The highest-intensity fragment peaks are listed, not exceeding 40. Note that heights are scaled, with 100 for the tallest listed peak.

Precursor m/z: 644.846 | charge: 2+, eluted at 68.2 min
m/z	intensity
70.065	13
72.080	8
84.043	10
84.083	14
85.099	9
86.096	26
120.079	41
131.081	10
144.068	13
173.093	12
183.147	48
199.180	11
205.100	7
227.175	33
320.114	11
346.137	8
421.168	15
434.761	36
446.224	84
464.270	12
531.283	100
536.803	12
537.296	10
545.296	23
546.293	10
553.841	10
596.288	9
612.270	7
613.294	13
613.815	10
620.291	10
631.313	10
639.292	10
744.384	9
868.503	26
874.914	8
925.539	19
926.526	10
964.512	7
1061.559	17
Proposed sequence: DTFGPILVPSDK [confident]
Elemental formula: C59H93N13O19
Calculated monoisotopic mass: 1287.6711 Da
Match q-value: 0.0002
Measured neutral mass: 1287.677 Da
Fragment assignments: 70.065 is Imm-P; 72.080 is Imm-V; 86.096 is Imm-L/I; 120.079 is Imm-F; 199.180 is int(IL-CO); 227.175 is int(IL); 346.137 is b3-H2O; 421.168 is b4; 434.761 is y8²⁺; 446.224 is y4; 536.803 is y10²⁺; 545.296 is y5; 613.294 is b6-H2O; 631.313 is b6; 744.384 is b7; 868.503 is y8; 925.539 is y9

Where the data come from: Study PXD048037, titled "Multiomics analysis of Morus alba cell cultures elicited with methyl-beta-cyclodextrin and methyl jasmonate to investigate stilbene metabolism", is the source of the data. Sample: Morus alba. Sample conditions: material: suspension culture cells; extract: total protein, phenol extraction, tryptic digest. Digestion of the proteins employed trypsin. Acquisition details: instrument 6550 iFunnel Q-TOF LC/MS, fragmentation CID.